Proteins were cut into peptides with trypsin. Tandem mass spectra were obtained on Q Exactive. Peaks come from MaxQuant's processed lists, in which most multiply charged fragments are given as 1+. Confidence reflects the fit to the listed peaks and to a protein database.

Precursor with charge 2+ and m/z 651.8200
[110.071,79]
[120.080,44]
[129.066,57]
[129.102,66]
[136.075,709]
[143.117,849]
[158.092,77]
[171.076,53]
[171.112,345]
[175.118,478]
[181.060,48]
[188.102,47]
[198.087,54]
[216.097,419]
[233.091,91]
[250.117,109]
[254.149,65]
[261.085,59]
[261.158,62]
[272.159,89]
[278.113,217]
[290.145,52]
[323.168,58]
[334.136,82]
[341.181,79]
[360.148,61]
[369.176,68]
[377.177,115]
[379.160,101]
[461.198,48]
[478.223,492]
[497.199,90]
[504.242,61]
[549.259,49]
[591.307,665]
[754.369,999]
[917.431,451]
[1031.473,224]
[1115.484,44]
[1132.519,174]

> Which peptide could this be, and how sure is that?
{"GITNYYITSDR": 0.99}

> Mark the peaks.
136.075  immonium Y
143.117  a2
158.092  y1-NH3
171.112  b2
175.118  y1
188.102  int TN-CO
198.087  int TN-H2O
216.097  int TN
250.117  int NY-CO
254.149  b3-H2O
272.159  b3
278.113  int NY
290.145  y2
360.148  y3-NH3
369.176  b4-NH3
377.177  y3
379.160  int TNY
461.198  y4-NH3
478.223  y4
549.259  b5
591.307  y5
754.369  y6
917.431  y7
1031.473  y8
1132.519  y9